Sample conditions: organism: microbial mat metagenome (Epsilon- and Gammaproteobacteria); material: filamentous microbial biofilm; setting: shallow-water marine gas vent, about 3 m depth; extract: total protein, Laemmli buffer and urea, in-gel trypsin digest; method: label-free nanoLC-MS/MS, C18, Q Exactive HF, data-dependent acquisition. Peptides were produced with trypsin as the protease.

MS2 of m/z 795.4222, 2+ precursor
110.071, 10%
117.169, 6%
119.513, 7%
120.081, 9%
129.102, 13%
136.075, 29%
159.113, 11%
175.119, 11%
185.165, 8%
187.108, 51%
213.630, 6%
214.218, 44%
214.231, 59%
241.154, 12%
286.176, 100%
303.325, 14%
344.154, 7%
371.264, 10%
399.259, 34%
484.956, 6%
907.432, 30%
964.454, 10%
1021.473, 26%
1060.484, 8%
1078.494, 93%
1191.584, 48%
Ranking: {"SVVIIGGGWGGLT[+27.9949]M[+15.9949]AK": "35%"}
Observed mass: 1588.830 Da
Annotation: y(8) 907.432 | y(9) 964.454 | y(10) 1021.473 | y(11) 1078.494 | y(12) 1191.584 | b(2) 187.108 | b(3) 286.176 | b(4) 399.259 | y(1)-H2O 129.102 | y(11)-H2O 1060.484 | a(2) 159.113 | a(4) 371.264